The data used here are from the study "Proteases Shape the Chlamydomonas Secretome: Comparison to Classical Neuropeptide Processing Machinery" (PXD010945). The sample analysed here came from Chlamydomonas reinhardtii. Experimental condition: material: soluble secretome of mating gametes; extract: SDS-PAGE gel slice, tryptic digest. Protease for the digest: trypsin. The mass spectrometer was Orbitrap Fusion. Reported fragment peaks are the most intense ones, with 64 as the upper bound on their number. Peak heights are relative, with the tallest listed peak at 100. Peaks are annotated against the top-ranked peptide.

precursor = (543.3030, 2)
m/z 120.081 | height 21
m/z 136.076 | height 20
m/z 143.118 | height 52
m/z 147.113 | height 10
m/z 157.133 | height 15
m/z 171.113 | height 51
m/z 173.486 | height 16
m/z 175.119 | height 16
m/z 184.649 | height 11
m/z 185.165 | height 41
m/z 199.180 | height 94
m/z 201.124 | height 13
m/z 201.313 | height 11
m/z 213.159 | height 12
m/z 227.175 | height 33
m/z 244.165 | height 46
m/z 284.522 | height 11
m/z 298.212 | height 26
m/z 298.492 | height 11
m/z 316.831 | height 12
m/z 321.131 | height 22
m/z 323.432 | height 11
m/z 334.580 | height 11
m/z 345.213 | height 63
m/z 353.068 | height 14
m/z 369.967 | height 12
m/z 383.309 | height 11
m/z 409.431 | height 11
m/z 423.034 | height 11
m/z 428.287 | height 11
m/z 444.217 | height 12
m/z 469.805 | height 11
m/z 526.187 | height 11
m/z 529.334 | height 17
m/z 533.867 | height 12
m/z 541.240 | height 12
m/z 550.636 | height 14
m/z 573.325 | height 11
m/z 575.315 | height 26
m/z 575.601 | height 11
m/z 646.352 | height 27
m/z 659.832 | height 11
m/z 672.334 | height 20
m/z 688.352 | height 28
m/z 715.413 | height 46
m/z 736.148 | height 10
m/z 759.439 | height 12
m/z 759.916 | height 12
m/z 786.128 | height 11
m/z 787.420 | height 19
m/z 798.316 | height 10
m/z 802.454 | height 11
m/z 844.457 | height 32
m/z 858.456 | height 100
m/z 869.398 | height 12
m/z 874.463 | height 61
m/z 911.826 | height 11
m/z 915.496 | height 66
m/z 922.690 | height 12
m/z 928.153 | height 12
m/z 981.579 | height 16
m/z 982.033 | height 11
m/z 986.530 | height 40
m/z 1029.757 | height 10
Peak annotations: a2 = 143.118; y1 = 147.113; b2 = 171.113; y2 = 244.165; y4 = 428.287; y5 = 529.334; y6 = 715.413; y7 = 844.457; y8 = 915.496; y9 = 986.530
Best hit: VAAEWTALPK 0.99
Modified residues: none
Chemical formula: C51H80N12O14
Precursor error: -0.2 ppm
Share of listed intensity explained: 26%
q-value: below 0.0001
Taxon: Chlamydomonas reinhardtii
Observed mass: 1084.591 Da
Order not fixed by the main ion series: A7-L8